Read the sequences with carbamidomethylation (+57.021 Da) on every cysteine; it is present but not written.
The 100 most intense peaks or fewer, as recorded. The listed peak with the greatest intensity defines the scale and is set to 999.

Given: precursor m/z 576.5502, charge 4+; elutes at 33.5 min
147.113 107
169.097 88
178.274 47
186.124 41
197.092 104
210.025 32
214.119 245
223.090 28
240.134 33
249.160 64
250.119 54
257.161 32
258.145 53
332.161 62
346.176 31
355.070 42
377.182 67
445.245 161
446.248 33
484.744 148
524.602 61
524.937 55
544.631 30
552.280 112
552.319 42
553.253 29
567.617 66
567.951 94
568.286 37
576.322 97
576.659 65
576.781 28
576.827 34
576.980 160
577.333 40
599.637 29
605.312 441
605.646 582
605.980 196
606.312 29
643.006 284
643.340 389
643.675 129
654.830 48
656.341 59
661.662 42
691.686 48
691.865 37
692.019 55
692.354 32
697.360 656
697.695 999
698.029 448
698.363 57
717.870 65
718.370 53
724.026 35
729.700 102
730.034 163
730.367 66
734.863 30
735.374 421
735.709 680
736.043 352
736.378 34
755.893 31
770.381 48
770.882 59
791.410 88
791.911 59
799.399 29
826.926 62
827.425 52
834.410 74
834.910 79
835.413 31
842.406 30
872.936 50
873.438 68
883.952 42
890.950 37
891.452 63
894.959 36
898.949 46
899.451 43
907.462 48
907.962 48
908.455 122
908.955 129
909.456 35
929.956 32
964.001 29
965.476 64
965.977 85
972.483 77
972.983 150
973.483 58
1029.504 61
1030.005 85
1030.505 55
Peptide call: VNYILESRASTARADYFAQK (99%)
Theoretical neutral mass: 2302.1706 Da
Mass error: +0.5 ppm
Explained intensity: 63%
Bond coverage: 9 of 19
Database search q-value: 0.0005
From protein: Target of rapamycin complex 2 subunit MAPKAP1 (MAPKAP1, Q9BPZ7)
Location: 482-501
Protein's organism: Homo sapiens
Precursor neutral mass: 2302.172 Da
Order taken from the database: S7-R13, A14-D15, Y16-Q19
Fragment annotation:
147.113 y1
186.124 a2
197.092 b2-NH3
214.119 b2
257.161 y2-H2O
258.145 y2-NH3
377.182 b3
524.602 y14³⁺
524.937 y14³⁺ M+1
567.617 y15³⁺
567.951 y15³⁺ M+1
568.286 y15³⁺ M+2
605.312 y16³⁺
605.646 y16³⁺ M+1
605.980 y16³⁺ M+2
606.312 y16³⁺ M+3
643.006 y17³⁺
643.340 y17³⁺ M+1
643.675 y17³⁺ M+2
656.341 y5
697.360 y18³⁺
697.695 y18³⁺ M+1
698.029 y18³⁺ M+2
698.363 y18³⁺ M+3
735.374 y19³⁺
735.709 y19³⁺ M+1
736.043 y19³⁺ M+2
736.378 y19³⁺ M+3
842.406 y7
898.949 y16-NH3²⁺
899.451 y16-NH3²⁺ M+1
907.462 y16²⁺
907.962 y16²⁺ M+1
964.001 y17²⁺

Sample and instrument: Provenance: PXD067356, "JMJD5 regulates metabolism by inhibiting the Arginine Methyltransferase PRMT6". Species in the dataset: Homo sapiens and Mus musculus. Conditions of this sample: genotype: JMJD5 wild type. Digestion enzyme: trypsin. Tandem mass spectra were obtained on Orbitrap Fusion Lumos by means of HCD fragmentation.